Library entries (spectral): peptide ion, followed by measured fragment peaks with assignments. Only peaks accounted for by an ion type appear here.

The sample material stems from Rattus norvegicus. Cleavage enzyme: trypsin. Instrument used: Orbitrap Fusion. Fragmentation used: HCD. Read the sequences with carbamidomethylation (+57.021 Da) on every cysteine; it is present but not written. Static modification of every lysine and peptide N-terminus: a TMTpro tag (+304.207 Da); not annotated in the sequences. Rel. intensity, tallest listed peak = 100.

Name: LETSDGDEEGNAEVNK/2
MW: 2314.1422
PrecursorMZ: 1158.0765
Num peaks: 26
305.214 100 tag ion
390.303 48 a1
418.299 75 b1
451.320 95 y1
519.346 16 a2
547.341 68 b2
548.338 12 y2-NH3
565.363 73 y2
620.393 10 a3
648.388 28 b3
664.431 42 y3
717.406 9 b4-H2O
735.421 11 b4
775.460 9 y4-H2O
793.474 30 y4
850.448 67 b5
864.510 23 y5
907.467 14 b6
978.552 11 y6
1022.495 52 b7
1035.576 39 y7
1151.535 25 b8
1280.578 19 b9
1293.665 19 y9
1451.642 14 b11
1465.700 15 y11
How sure: confident